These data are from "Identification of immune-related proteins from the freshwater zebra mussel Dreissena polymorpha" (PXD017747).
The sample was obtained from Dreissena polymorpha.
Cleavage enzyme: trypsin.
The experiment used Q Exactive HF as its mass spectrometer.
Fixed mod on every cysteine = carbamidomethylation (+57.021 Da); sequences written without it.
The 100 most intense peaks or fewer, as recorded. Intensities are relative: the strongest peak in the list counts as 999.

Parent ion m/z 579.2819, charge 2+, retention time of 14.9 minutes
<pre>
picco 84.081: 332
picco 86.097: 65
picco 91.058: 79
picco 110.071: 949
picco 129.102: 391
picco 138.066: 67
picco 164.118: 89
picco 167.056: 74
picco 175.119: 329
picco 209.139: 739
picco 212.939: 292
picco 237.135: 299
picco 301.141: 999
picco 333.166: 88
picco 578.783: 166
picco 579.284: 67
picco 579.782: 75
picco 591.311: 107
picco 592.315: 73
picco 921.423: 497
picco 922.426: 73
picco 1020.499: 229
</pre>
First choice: HVNTDVTSER
Match confidence: strong
Lower-ranked matches: n/a
Mods: none
Formula: C46H76N16O19
Monoisotopic mass: 1156.5473 Da
Bond coverage: 4 of 9
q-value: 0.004
Protein: Solute carrier family 23 member 2 (DPMN_062371, A0A9D4C9S1)
Order not shown by the fragments: N3-D5, V6-E9
Peak annotations: 110.071: H immonium, 175.119: y_1, 209.139: a_2, 237.135: b_2, 333.166: b_3-H2O, 579.284: p^2, 579.782: p^2 isotope, 591.311: y_5, 592.315: y_5 isotope, 921.423: y_8, 922.426: y_8 isotope, 1020.499: y_9